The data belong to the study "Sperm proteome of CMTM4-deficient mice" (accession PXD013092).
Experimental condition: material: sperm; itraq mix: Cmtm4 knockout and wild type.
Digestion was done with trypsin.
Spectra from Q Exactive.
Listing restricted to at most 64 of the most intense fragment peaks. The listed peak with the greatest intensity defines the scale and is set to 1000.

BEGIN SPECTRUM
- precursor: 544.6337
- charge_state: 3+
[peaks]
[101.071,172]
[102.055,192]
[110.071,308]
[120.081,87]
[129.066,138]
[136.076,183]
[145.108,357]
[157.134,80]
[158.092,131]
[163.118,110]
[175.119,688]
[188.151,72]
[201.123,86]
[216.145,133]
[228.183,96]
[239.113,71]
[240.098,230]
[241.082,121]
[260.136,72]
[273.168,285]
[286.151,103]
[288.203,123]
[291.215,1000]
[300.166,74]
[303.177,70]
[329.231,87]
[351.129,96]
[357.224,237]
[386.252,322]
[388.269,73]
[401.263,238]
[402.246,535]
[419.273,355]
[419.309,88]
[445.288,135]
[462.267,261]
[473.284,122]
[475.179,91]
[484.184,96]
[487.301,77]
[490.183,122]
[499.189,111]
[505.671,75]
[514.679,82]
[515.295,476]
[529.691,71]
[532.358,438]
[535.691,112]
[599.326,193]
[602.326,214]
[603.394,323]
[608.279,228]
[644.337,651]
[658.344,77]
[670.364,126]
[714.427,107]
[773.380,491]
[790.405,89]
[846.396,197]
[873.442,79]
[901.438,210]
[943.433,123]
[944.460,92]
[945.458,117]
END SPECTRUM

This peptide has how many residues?
11 residues.

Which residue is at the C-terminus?
Lysine, written K.

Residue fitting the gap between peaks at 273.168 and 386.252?
Taking the difference yields 113.084, in agreement with leucine or isoleucine (L/I), residue mass 113.084.

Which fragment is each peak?
291.215: y1, 419.273: y2, 532.358: y3, 603.394: y4, 273.168: b1, 386.252: b2, 515.295: b3, 644.337: b4, 773.380: b5, 901.438: b6, 401.263: y2-H2O, 402.246: y2-NH3, 714.427: y5-NH3, 487.301: a3, 873.442: a6, 101.071: Q immonium, 102.055: E immonium, 145.108: intact tag

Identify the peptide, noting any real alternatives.
(itraq4)-QLEEEQQALQK(itraq4) [confident]